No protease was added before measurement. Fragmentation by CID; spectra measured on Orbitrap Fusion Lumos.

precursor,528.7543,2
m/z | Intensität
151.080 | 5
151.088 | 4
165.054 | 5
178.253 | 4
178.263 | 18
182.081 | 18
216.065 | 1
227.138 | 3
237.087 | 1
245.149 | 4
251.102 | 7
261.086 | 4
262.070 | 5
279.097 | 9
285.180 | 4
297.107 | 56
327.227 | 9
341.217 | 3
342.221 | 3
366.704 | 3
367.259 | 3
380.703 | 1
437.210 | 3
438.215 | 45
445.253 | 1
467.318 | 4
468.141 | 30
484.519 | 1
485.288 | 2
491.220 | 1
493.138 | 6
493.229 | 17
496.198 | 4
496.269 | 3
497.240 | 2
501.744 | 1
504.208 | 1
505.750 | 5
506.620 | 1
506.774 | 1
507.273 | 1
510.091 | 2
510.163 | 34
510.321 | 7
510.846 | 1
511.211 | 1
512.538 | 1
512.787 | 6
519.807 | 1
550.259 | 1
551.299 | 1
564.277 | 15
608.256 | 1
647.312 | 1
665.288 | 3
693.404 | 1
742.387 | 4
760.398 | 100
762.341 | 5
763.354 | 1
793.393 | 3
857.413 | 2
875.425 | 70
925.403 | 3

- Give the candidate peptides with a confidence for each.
  IPHTDPVDY - 0.99

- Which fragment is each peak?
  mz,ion
760.398,b7
875.425,b8
297.107,y2
438.215,b8^2+
182.081,y1
493.229,y4
564.277,b5
279.097,y2-H2O
742.387,b7-H2O
925.403,y8-H2O
857.413,b8-H2O
380.703,b7^2+
647.312,int. PHTDPV
608.256,y5

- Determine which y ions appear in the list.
  y1, y2, y4 and y5.